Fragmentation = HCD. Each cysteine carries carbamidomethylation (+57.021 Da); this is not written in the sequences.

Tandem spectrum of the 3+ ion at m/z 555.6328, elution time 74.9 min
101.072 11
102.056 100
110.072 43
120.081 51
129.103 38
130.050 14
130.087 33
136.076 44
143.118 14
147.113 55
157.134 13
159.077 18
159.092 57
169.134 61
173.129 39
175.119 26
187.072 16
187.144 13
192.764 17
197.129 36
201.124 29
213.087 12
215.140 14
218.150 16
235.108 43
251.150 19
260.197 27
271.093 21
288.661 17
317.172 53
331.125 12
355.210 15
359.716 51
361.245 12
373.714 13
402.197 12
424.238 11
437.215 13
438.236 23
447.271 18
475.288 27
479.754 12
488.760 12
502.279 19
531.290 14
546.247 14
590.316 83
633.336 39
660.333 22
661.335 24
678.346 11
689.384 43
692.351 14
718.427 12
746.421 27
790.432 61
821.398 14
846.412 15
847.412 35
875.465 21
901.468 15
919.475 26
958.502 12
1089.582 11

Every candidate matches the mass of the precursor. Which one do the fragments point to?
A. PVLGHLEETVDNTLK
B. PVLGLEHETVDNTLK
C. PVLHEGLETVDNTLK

C fits best. Matches among the b and y ions: 15 for A, 15 for B and 20 for C.

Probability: 0.99
What each peak is: 147.113 (y1+ +K), 260.197 (y2+ +L), 361.245 (y3+ +T), 475.288 (y4+ +N), 590.316 (y5+ +D), 689.384 (y6+ +V), 790.432 (y7+ +T), 919.475 (y8+ +E), 1089.582 (y10+ +GL), 678.346 (y12++ +HE), 197.129 (b2+ +PV), 447.271 (b4+ +LH), 288.661 (b5++ +E), 633.336 (b6+ +G), 317.172 (b6++), 746.421 (b7+ +L), 373.714 (b7++), 875.465 (b8+ +E), 438.236 (b8++), 488.760 (b9++ +T), 129.103 (y1-H2O+), 130.087 (y1-NH3+), 901.468 (y8-H2O+), 958.502 (b9-H2O+), 479.754 (b9-H2O++), 169.134 (a2+), 718.427 (a7+), 159.077 (internal EG-CO), 173.129 (internal TV-CO), 187.072 (internal EG), 187.144 (internal TL-CO), 201.124 (internal TV), 215.140 (internal TL), 251.150 (internal LH), 331.125 (internal DNT), 437.215 (internal LHEG), 102.056 (immonium E), 110.072 (immonium H)